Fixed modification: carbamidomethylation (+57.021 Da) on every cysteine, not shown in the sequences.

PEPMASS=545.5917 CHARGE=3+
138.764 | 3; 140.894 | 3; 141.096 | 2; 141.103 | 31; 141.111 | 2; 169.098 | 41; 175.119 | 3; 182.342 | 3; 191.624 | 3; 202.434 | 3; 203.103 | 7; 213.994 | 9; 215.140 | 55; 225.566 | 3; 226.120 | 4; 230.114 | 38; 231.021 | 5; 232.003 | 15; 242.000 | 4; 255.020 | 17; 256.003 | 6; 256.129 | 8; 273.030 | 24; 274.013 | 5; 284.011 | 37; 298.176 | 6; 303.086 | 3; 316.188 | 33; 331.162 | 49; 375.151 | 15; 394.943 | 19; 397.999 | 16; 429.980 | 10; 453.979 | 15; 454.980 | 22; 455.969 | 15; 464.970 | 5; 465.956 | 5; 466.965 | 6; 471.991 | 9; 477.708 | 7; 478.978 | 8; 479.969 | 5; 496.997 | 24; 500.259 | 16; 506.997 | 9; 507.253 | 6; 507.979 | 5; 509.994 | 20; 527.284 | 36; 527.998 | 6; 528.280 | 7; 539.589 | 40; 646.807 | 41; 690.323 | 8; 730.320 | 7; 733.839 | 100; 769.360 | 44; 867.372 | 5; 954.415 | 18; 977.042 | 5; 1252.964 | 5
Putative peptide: PASSPQLSHDDTHSR
Confidence: almost certain
PTMs: none; Elemental formula: C66H103N23O26; Monoisotopic mass: 1633.7445 Da; Organism: Homo sapiens; Stretches of unproven order: P5-L7, T12-S14
Peak assignments:
ion	m/z
y1+	175.119
y4+	500.259
y6+	730.320
y7+	867.372
y8+	954.415
y8++	477.708
y11++	646.807
y12++	690.323
y13++	733.839
y14++	769.360
b2+	169.098
b3+	256.129
a2+	141.103
p-H2O+++	539.589

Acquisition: The analysed material came from Homo sapiens. MS2 fragmentation method: HCD.